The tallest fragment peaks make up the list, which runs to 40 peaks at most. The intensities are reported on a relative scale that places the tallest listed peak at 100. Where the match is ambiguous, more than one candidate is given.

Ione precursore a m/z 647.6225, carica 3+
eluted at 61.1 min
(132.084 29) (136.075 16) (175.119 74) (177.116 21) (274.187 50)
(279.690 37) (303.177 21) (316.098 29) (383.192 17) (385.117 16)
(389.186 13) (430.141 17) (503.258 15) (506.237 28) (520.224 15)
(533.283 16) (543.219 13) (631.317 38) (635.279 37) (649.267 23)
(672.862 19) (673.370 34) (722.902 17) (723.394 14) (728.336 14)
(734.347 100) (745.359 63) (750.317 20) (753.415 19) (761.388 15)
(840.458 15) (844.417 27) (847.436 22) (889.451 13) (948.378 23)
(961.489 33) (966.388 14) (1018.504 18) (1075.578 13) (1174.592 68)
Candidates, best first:
* (+28.03)-MAGTMETSEMVNGAAEQR (90%)
Modified residues: dimethylation on the N-terminus; Error: +1.0 ppm; Matched intensity: 33%; Cleavages seen: 10 of 17; Taxon: Mus musculus
Peak labels: 132.084 = a1, 175.119 = y1, 303.177 = y2, 389.186 = b4, 503.258 = y4, 520.224 = b5, 631.317 = y6, 649.267 = b6, 728.336 = y7-NH3, 745.359 = y7, 750.317 = b7, 948.378 = b9-H2O, 966.388 = b9

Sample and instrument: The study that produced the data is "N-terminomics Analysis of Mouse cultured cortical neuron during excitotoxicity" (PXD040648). Organism(s): Mus musculus. Sample details: strain: C57BL/6; material: primary cortical neurons (embryonic, 7 days in vitro); medium: neurobasal medium with B27; extract: N-terminal peptide enrichment (TAILS); fraction: fraction 1. Proteolysis was carried out with trypsin. Tandem mass spectra were obtained on LTQ Orbitrap by means of HCD fragmentation.